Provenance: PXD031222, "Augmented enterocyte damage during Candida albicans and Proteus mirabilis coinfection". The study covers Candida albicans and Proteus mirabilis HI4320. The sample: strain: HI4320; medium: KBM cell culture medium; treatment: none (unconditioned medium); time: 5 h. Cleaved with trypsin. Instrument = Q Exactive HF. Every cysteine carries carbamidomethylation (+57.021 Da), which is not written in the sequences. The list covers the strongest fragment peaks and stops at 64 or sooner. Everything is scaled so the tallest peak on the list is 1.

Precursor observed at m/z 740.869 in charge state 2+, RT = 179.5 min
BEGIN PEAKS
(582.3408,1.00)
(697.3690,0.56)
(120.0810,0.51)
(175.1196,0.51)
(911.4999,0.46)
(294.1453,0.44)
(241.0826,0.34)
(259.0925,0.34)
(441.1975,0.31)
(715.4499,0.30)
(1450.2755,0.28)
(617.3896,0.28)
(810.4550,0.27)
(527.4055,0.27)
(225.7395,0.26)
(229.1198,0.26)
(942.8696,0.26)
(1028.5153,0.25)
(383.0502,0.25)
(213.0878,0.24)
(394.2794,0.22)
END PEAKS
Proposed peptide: (pyro)-QTVEETLDFFLR, 0.99
Modified residues: cyclisation to pyroglutamate on the N-terminus
Molecular formula: C68H101N15O22
Calculated mass: 1479.7246 Da
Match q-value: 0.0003
Protein: Bifunctional polymyxin resistance protein ArnA (arnA, B4ETL7)
Protein's organism: Proteus mirabilis
Observed mass: 1479.723 Da
Peak assignments: 120.0810: F immonium, 175.1196: y(1), 213.0878: b(2), 229.1198: VE internal, 241.0826: EE-H2O internal, 259.0925: EE internal, 294.1453: b(3)-H2O, 441.1975: b(4), 582.3408: y(4), 697.3690: y(5), 810.4550: y(6), 911.4999: y(7)